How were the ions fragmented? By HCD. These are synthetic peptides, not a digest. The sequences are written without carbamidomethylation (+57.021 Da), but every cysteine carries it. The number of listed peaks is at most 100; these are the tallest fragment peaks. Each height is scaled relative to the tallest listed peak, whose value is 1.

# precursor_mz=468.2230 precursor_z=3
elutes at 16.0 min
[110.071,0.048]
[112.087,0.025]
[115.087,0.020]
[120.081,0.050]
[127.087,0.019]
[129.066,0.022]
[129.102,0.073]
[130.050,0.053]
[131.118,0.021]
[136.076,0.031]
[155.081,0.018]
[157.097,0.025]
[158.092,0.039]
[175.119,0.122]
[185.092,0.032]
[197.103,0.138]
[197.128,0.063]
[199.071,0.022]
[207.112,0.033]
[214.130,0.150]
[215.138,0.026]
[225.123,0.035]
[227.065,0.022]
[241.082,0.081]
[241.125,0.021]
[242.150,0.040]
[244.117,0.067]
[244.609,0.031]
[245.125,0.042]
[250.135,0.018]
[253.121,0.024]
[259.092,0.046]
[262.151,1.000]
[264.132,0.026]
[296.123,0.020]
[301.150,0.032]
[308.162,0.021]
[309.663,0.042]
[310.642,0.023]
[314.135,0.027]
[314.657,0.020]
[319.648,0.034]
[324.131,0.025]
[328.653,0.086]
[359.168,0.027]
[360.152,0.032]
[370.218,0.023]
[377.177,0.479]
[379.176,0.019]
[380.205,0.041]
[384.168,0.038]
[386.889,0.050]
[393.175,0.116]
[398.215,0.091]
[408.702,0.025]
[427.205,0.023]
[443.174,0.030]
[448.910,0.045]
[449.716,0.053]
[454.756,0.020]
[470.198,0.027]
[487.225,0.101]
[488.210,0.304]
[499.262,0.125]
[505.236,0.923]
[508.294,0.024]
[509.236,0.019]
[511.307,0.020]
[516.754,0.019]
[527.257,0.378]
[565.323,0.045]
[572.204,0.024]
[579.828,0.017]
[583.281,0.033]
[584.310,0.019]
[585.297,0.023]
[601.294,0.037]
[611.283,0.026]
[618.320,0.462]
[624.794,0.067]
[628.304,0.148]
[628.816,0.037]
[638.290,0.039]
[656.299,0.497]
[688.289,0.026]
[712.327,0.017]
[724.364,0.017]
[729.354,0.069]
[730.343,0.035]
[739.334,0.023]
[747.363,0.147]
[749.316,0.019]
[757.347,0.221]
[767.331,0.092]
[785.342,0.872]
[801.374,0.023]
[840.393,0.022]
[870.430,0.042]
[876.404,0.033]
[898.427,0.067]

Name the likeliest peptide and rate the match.
GRPSEEELQDSR (almost certain)

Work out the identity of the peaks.
  112.087 imm(R-NH3)
  157.097 internal PS-CO
  158.092 y1-NH3
  175.119 y1
  185.092 internal PS
  197.103 b2-NH3
  214.130 b2
  241.082 internal EE-H2O
  242.150 internal LQ
  244.117 y4-H2O++
  244.609 y4-NH3++
  245.125 y2-NH3
  253.121 y4++
  259.092 internal EE
  262.151 y2
  264.132 b5++
  296.123 internal PSE-H2O
  301.150 y5-NH3++
  309.663 y5++
  314.135 internal PSE
  319.648 b6-H2O++
  328.653 b6++
  359.168 y3-H2O
  360.152 y3-NH3
  370.218 a4
  377.177 y3
  380.205 b4-H2O
  384.168 b7-H2O++
  393.175 b7++
  398.215 b4
  443.174 internal PSEE
  449.716 b8++
  487.225 y4-H2O
  488.210 y4-NH3
  499.262 a5
  505.236 y4
  527.257 b5
  601.294 y5-NH3
  618.320 y5
  628.304 a6
  638.290 b6-H2O
  656.299 b6
  729.354 y6-H2O
  730.343 y6-NH3
  747.363 y6
  757.347 a7
  767.331 b7-H2O
  785.342 b7
  870.430 a8
  876.404 y7
  898.427 b8

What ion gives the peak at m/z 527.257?
The peak at m/z 527.257 is the ion b5, which here means the first 5 residues (GRPSE), charge 1+.

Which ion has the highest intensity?
m/z 262.151 is assigned as y2, that is, the last 2 residues (SR), charge 1+.

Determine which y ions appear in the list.
y1, y2, y3, y4, y5, y6 and y7.

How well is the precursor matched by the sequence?
The computed m/z is 468.2234; the error is therefore -0.9 ppm.